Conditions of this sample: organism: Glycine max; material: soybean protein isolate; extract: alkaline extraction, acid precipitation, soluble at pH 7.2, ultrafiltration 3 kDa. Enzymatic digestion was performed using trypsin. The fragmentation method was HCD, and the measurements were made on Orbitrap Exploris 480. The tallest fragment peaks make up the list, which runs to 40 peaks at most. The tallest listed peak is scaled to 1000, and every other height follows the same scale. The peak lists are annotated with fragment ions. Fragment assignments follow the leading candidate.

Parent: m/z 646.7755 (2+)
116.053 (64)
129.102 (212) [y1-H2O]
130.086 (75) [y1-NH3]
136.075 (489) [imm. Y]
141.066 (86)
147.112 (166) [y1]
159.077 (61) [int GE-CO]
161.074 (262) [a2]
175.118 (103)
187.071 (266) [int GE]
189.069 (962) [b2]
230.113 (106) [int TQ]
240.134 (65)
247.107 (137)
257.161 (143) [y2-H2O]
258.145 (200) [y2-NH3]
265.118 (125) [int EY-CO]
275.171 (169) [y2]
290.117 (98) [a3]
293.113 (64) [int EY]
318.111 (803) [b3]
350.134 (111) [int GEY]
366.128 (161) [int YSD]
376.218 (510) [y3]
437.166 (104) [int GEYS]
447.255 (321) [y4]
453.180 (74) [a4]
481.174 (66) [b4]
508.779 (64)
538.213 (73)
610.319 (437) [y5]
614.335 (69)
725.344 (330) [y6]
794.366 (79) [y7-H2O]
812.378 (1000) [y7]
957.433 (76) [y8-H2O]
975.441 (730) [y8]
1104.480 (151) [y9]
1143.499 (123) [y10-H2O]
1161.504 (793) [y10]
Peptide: MGEYSDYATQK
Conf.: 0.99
Mods: none | Formula: C55H81N13O21S | Precursor error: -2.0 ppm | Share of listed intensity explained: 93% | Measured neutral mass: 1291.536 Da | Order not shown by the fragments: none